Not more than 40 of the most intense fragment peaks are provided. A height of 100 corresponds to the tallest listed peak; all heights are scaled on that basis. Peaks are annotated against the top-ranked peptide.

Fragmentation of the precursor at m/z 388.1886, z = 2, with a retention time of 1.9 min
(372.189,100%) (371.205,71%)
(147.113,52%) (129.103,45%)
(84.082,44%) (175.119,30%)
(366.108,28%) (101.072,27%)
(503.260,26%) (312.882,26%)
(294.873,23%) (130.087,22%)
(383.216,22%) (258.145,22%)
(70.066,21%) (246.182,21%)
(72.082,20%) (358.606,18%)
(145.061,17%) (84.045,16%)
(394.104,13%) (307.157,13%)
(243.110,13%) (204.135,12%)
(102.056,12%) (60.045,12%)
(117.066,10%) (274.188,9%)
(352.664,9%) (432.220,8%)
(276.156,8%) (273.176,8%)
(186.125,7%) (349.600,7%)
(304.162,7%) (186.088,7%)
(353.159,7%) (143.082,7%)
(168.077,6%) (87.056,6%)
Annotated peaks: 60.045 a(1), 84.045 Imm-E-H2O, 101.072 Imm-Q, 102.056 Imm-E, 117.066 a(2), 145.061 b(2), 175.119 y(1), 304.162 y(2), 307.157 y(5)-H2O++, 432.220 y(3), 503.260 y(4)
Interpretation: SGQAQER
Chance of being right: 90%
Modifications: none
Formula: C29H50N12O13
Theoretical neutral mass: 774.3620 Da
Mass error: +0.8 ppm
Backbone bonds with an ion: 5 of 6
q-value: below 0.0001
Protein: Apolipoprotein B receptor (APOBR, Q0VD83)
Organism: Homo sapiens
Residues whose order the peaks leave open: S1-G2

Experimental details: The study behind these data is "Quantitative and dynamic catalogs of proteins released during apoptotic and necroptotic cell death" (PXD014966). Taxon: Homo sapiens. Sample details: time: 7 h; method: label-free. Digestion protease: trypsin. Fragmentation type: HCD.